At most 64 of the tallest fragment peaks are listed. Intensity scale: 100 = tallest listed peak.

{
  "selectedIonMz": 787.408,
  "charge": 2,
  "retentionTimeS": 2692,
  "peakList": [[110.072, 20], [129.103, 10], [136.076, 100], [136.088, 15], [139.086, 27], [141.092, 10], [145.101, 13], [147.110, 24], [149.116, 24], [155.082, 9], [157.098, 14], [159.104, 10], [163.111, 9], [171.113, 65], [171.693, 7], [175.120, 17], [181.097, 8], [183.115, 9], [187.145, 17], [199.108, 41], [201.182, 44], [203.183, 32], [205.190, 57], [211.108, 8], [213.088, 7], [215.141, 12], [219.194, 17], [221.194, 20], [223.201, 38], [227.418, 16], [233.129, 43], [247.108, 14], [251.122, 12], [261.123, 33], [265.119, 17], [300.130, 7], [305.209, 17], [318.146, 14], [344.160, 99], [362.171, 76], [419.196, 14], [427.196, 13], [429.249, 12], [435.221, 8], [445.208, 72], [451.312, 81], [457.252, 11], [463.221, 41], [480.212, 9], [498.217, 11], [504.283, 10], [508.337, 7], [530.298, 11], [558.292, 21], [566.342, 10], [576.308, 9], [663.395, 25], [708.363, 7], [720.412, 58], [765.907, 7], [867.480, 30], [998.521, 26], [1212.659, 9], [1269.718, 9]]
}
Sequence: TPYTIMFGPDK[iTRAQ8plex] (prob. 99%)
Molecular formula: C66[13C]7H112N15[15N]O20S | Calculated monoisotopic mass: 1572.8165 Da | Bonds covered: 9 of 10 | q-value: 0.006 | Precursor neutral mass: 1572.801 Da | Stretches of unproven order: T1-P2
Assigned peaks: 136.076: imm. Y; 344.160: b3-H2O; 451.312: y1; 362.171: b3; 445.208: b4-H2O; 171.113: a2; 720.412: y4; 233.129: int. PY-CO; 463.221: b4; 199.108: b2; 261.123: int. PY; 867.480: y5; 998.521: y6; 663.395: y3; 558.292: b5-H2O; 265.119: int. YT; 305.209: cleaved tag; 247.108: int. YT-H2O; 566.342: y2; 155.082: int. GP; 1212.659: y8; 576.308: b5; 435.221: a4; 181.097: b2-H2O; 213.088: int. PD

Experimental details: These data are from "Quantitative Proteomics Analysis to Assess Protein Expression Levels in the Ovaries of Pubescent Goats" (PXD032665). Source organism: Capra hircus. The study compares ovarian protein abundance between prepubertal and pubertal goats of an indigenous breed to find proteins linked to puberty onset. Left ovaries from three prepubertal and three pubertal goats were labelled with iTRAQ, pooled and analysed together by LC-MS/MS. Recorded for this sample: strain: Anhui white goat; material: ovary; itraq mix: prepubertal and pubertal ovaries. Peptides were produced with trypsin as the protease. Recorded on Q Exactive HF.